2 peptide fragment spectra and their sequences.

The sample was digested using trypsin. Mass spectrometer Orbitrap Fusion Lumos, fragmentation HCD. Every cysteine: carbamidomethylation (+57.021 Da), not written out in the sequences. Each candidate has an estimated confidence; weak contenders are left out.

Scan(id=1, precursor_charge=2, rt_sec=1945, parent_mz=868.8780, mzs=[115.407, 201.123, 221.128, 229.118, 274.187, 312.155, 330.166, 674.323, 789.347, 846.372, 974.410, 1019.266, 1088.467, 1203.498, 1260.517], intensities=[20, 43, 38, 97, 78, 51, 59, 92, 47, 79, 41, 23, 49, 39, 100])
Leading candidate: VETFGDNQGN(deam)GNNDVR
Confidence: 98%
Peak identities:
mz,ion
201.123,a2
229.118,b2
274.187,y2
312.155,b3-H2O
330.166,b3
674.323,y6
789.347,y7
846.372,y8
1088.467,y10
1203.498,y11
1260.517,y12

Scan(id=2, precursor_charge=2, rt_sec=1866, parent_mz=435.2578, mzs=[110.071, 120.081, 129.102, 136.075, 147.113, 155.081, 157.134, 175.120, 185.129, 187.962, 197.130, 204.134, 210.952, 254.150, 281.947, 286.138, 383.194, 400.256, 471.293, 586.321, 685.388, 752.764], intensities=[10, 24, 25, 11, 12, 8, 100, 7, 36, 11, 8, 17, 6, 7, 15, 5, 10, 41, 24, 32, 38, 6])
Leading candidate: AIVDAPVGK
Confidence: 99%
Peak identities:
mz,ion
129.102,y1-H2O
147.113,y1
157.134,a2
185.129,b2
197.130,internal PV
204.134,y2
254.150,internal PVG
286.138,internal VDA
383.194,internal VDAP
400.256,y4
471.293,y5
586.321,y6
685.388,y7